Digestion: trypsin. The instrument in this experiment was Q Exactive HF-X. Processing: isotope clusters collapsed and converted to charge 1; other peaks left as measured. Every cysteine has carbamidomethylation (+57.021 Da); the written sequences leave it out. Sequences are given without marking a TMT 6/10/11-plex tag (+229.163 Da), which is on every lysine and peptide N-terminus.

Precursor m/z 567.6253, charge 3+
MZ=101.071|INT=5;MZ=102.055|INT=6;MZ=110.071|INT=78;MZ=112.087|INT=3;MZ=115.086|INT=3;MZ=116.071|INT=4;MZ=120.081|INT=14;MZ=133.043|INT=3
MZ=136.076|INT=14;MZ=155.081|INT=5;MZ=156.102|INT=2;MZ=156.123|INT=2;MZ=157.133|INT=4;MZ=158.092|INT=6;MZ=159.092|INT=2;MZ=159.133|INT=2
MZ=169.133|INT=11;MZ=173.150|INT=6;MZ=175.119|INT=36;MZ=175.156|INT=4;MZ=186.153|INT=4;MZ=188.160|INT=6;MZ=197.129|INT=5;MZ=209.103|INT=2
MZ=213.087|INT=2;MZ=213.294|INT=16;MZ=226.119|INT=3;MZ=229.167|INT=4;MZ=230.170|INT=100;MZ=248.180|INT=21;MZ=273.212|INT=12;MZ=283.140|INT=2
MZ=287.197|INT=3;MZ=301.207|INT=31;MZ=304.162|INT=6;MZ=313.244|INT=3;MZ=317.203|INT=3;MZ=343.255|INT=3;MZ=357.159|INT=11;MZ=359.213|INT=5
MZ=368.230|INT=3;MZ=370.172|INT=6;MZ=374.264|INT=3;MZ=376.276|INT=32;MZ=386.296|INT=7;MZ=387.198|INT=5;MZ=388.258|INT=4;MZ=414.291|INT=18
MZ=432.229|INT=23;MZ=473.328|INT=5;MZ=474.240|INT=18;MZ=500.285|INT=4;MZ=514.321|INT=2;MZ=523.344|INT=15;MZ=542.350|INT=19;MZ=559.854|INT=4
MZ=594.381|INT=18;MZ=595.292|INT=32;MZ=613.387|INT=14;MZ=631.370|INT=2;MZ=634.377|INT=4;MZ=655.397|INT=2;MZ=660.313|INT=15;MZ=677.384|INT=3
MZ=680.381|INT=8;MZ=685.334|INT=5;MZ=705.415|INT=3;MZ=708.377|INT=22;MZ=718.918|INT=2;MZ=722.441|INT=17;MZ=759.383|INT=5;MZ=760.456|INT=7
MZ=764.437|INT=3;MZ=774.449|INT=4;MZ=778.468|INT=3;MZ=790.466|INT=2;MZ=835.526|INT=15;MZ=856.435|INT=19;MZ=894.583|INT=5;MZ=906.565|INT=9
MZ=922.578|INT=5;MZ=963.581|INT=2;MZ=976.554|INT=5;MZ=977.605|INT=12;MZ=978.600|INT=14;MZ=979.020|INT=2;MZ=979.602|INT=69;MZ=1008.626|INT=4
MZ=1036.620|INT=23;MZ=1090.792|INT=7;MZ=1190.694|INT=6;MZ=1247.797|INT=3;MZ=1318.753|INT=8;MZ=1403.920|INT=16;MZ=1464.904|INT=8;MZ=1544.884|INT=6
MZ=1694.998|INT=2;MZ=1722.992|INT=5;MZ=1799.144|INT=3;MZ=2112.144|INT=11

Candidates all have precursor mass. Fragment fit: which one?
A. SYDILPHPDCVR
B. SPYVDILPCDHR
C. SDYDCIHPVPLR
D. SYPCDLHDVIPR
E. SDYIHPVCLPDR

SDYIHPVCLPDR, candidate E.

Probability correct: 99%
Ions assigned: 110.071 = Imm-H, 112.087 = Imm-R-NH3, 133.043 = Imm-C(cam), 136.076 = Imm-Y, 158.092 = y_1-NH3, 175.119 = y_1, 230.170 = intact tag, 317.203 = b_1, 357.159 = int(PVC), 370.172 = y_3-NH3, 387.198 = y_3, 432.229 = b_2, 500.285 = y_4, 595.292 = b_3, 660.313 = y_5, 680.381 = a_4, 708.377 = b_4, 759.383 = y_6, 856.435 = y_7